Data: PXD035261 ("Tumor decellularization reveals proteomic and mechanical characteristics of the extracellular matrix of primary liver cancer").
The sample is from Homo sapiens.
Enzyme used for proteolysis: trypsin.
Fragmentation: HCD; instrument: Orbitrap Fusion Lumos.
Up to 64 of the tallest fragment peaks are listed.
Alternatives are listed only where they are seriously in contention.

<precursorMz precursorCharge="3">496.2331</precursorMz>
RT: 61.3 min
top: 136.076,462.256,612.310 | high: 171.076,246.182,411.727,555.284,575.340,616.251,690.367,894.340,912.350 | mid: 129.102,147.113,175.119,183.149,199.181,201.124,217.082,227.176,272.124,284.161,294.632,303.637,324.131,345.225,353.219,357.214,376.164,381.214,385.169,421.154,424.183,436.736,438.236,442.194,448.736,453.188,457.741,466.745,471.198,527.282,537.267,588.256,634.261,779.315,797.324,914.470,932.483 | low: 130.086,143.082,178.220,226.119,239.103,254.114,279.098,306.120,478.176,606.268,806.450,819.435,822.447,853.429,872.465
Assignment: EGHFYYN[Deamidated]ISEVK (0.99)
Modifications: deamidation on N7; Calculated monoisotopic mass: 1485.6776 Da; Bonds covered: 8 of 11; Protein match: Phospholipid transfer protein (PLTP, P55058); Observed mass: 1485.677 Da; Order not fixed by the main ion series: E1-H3, S9-E10
Ions assigned:
* 129.102 = y1-18
* 130.086 = y1-17
* 136.076 = immonium Y
* 147.113 = y1
* 201.124 = internal IS
* 217.082 = internal SE
* 246.182 = y2
* 279.098 = internal YN[Deamidated]
* 306.120 = b3-18
* 324.131 = b3
* 357.214 = y3-18
* 453.188 = b4-18
* 462.256 = y4
* 471.198 = b4
* 575.340 = y5
* 606.268 = a5
* 616.251 = b5-18
* 634.261 = b5
* 690.367 = y6
* 779.315 = b6-18
* 797.324 = b6
* 853.429 = y7
* 894.340 = b7-18
* 912.350 = b7